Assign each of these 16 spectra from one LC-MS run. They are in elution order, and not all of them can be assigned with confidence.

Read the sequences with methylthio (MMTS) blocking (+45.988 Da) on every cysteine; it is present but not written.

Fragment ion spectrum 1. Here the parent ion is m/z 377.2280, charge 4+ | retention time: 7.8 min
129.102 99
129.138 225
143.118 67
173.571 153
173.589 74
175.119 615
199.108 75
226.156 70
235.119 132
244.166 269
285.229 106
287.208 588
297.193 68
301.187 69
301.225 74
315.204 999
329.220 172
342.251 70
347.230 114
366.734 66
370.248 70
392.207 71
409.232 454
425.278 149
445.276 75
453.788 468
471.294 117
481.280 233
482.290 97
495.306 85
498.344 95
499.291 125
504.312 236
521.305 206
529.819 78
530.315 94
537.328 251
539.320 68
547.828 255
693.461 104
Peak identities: -
Ranked matches: no confident match

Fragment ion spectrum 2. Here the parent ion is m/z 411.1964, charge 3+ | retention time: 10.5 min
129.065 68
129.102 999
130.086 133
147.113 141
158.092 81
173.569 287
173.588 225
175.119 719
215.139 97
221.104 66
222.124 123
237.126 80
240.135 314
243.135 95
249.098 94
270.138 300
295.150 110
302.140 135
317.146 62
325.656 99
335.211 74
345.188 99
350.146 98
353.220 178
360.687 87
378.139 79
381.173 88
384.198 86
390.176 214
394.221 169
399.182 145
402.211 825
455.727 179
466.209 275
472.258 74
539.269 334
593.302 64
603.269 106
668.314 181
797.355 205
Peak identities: -
Ranked matches: no confident match

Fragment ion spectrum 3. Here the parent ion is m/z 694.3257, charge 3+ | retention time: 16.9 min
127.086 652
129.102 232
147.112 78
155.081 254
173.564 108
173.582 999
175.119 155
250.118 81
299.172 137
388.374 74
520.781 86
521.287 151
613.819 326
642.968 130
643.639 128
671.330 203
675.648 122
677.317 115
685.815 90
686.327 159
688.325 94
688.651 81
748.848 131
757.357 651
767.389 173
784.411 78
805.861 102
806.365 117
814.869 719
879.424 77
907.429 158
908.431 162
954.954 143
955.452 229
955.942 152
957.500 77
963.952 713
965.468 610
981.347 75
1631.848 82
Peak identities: -
Ranked matches: no reliable match

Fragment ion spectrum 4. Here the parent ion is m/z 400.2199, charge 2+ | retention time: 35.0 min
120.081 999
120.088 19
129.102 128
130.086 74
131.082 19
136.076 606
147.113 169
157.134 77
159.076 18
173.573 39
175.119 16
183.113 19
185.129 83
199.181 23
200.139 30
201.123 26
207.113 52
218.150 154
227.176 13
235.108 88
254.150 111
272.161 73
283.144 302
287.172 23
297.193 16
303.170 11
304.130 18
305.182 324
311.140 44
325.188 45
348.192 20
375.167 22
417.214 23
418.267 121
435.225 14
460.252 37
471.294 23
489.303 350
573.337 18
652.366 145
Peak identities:
120.081,imm. F
136.076,imm. Y
489.303,y5
305.182,y3
283.144,a2
147.113,y1
218.150,y2
652.366,y6
129.102,y1-H2O
418.267,y4
254.150,int. ALS-H2O
235.108,int. YA
185.129,int. AL
157.134,int. AL-CO
130.086,y1-NH3
272.161,int. ALS
207.113,int. YA-CO
311.140,b2
200.139,y2-H2O
201.123,y2-NH3
287.172,y3-H2O
471.294,y5-H2O
348.192,int. YAL
131.082,int. SA-CO
159.076,int. SA
435.225,int. YALS
Ranked matches: {"FYALSAK": 0.95}
Elemental formula: C39H58N8O10
Protein match: Calreticulin (Calr, P14211)
Species: Mus musculus

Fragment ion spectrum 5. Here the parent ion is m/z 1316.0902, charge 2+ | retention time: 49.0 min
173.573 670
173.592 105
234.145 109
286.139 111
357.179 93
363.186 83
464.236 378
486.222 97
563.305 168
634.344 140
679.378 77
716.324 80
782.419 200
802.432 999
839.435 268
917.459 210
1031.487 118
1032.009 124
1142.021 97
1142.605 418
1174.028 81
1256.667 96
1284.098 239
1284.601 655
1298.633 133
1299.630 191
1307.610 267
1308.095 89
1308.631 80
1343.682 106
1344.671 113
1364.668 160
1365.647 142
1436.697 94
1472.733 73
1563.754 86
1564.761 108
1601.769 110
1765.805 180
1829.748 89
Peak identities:
802.432,y8
1284.601,precursor-CH4SO++ 13C
1142.605,y11
464.236,y4
1284.098,precursor-CH4SO++
917.459,y9
563.305,y5
634.344,y6
286.139,b3
1601.769,y15
234.145,y2
1343.682,y13
486.222,b5
1256.667,y12
357.179,b4
1829.748,b16
363.186,y3
716.324,b7-CH4SO
1472.733,y14
Ranked matches: {"GEVAEM(ox)FSYEESNPKDPAAVTESK": 0.99}
Elemental formula: C112H171N27O44S
Protein match: H13 protein (H13, Q861Q5)
Species: Mus musculus

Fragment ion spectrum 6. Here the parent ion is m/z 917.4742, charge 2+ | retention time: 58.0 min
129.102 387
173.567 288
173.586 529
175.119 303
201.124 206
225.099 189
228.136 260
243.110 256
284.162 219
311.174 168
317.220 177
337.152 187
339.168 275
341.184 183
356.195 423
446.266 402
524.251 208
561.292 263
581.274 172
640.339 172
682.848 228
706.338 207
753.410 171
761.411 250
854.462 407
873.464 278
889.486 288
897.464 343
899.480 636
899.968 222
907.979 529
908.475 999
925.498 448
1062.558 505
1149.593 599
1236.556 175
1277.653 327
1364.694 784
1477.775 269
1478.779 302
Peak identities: -
Ranked matches: unidentified

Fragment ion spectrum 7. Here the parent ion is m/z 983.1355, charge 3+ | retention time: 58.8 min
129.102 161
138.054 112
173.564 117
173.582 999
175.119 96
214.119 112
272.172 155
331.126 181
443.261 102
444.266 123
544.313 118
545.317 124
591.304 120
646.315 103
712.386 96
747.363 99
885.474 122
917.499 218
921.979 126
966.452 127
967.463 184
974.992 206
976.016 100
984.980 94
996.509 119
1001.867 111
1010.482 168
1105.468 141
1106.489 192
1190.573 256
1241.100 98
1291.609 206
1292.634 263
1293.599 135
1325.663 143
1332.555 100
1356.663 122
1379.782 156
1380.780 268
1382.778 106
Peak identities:
1190.573,y10
1291.609,y11
331.126,b3
1105.468,b10
921.979,y16++
646.315,y11++
747.363,y6
175.119,y1
Ranked matches: {"TNDVKDSETDPELVITGEEKDIQESR": 0.60}

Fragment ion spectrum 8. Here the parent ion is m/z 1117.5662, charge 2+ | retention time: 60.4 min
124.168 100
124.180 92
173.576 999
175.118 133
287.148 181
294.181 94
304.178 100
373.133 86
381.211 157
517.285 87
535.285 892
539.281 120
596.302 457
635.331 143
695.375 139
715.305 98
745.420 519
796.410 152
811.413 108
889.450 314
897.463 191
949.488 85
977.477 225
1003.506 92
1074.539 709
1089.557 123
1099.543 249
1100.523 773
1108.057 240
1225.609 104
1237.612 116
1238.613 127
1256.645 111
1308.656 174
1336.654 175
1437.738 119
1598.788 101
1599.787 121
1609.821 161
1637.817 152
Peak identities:
1074.539,b10
596.302,y6
1108.057,precursor-H2O++
977.477,b9
897.463,y9
287.148,b2-NH3
1336.654,b12
1609.821,a15
381.211,y3
796.410,y8
1637.817,b15
635.331,b5
695.375,y7
1238.613,b11 13C
1599.787,y16 13C
539.281,y5
1437.738,b13
1237.612,b11
1256.645,y12
1598.788,y16
304.178,b2
294.181,y2
949.488,a9
Ranked matches: {"FRPSFPASSPYVTTVGGTSFK as its M+1 isotope": 0.90}
Elemental formula: C104H153N25O30

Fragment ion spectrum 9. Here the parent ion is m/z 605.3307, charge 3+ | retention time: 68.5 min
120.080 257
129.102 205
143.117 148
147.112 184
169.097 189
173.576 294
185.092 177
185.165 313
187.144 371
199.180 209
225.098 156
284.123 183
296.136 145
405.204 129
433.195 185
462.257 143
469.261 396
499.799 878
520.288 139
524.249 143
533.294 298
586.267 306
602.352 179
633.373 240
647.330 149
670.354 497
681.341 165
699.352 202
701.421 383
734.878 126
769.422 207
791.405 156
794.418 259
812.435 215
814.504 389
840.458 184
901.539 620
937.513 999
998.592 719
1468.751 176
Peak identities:
499.799,y9++
998.592,y9
901.539,y8
533.294,y5
120.080,imm. F
129.102,y1-H2O
147.112,y1
284.123,int. EGP
Ranked matches: {"TQFGPVEGPLVRGSELK": 0.60}

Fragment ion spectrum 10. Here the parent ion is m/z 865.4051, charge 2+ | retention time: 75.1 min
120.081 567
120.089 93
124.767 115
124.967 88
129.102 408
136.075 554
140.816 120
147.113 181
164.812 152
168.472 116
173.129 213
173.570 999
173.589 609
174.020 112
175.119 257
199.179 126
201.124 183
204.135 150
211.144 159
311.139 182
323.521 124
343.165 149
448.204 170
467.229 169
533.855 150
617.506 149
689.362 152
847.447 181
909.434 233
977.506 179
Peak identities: -
Ranked matches: unidentified

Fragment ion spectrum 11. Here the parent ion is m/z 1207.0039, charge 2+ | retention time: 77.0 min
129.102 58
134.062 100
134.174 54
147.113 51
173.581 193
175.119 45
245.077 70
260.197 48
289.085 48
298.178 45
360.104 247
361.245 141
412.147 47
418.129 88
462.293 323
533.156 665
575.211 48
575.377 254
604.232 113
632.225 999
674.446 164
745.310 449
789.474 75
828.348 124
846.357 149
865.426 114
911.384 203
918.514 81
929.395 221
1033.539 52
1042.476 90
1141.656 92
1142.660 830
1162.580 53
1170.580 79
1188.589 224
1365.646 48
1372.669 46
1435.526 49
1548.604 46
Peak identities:
865.426,y7
129.102,y1-H2O
147.113,y1
575.211,b5
412.147,b4
1548.604,b14
1372.669,y12
Ranked matches: {"(pyro)-QGDQYSCMVGHEALPMNFTQK": 0.90}
Elemental formula: C102H153N27O33S4

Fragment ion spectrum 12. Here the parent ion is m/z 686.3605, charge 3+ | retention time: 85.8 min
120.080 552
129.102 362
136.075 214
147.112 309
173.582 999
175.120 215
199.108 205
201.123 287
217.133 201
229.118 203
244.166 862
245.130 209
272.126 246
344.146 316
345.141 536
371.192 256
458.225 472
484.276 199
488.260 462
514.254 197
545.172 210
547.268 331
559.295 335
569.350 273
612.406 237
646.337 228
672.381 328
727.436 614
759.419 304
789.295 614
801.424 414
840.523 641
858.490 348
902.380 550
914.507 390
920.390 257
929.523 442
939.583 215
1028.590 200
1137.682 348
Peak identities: -
Ranked matches: unidentified

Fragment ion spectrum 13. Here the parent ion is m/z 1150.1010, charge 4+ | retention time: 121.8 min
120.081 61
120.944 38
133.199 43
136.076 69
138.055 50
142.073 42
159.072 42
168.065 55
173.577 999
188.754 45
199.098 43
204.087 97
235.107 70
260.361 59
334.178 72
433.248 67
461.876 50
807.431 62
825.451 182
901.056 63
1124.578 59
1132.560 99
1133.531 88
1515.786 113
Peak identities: -
Ranked matches: unassigned

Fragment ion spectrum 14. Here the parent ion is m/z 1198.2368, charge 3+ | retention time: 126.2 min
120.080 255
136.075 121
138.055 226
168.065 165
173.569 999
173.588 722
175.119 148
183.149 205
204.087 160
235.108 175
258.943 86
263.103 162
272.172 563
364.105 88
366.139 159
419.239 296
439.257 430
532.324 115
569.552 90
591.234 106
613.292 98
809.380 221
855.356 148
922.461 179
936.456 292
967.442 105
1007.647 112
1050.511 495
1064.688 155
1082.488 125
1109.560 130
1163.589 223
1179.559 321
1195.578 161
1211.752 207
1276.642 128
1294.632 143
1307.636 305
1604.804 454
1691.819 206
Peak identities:
272.172,y2
1050.511,y8
1604.804,y13
439.257,int. PLLD
1179.559,y9
1307.636,y10
419.239,y3
120.080,imm. F
809.380,y6
1691.819,y14
922.461,y7
235.108,a2
263.103,b2
175.119,y1
136.075,imm. Y
532.324,y4
613.292,int. PNNSLS
Ranked matches: {"DFFPLLDFAYM(ox)PNNSLSPSLQEQLCQLFPR": 0.90}
Elemental formula: C164H242N38O47S3
Protein match: Transmembrane protein 214 (Tmem214, Q8BM55)
Species: Mus musculus

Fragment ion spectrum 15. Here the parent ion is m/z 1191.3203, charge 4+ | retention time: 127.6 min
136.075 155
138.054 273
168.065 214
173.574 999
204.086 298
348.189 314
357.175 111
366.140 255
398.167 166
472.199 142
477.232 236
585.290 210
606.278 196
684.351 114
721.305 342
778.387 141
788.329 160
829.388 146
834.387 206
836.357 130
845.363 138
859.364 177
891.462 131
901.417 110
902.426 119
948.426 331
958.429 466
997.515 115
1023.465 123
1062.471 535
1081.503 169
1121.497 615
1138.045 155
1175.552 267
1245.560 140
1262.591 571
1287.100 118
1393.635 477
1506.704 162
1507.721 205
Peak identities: -
Ranked matches: none found

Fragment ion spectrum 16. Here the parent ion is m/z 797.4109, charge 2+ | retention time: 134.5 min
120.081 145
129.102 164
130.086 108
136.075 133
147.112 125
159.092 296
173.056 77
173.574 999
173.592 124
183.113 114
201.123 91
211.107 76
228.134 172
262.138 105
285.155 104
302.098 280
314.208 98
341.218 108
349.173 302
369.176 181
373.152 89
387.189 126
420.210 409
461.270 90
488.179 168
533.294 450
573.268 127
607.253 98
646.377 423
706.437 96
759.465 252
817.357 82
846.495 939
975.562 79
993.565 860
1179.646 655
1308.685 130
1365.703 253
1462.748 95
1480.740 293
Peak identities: -
Ranked matches: no peptide assigned
Seems to contain ions of: INGEWFSILLASDK/2 at m/z 796.92, with y1 147.112, b2 228.134, y2 262.138, b3 285.155, y3 349.173, y4 420.210, y5 533.294, y6 646.377, y7 759.465, y8 846.495, y9 993.565, y10 1179.646, y11 1308.685, y12 1365.703

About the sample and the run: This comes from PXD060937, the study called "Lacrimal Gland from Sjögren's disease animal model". The biological source of the sample is Mus musculus. The study compares the lacrimal gland proteome of a mouse model of Sjögren's disease and aqueous-deficient dry eye with wild-type control mice. Lacrimal glands from 38-week-old male NOD-derived NOR/LtJ mice and age- and sex-matched BALB/c controls were analysed by label-free quantitative proteomics. Sample conditions: material: lacrimal gland; strain: BALB/c; health: healthy control; time: 38 weeks of age; extract: urea lysate, S-Trap tryptic digest. The peptides result from digestion with trypsin. MS/MS on Orbitrap Fusion ETD, fragmentation by HCD.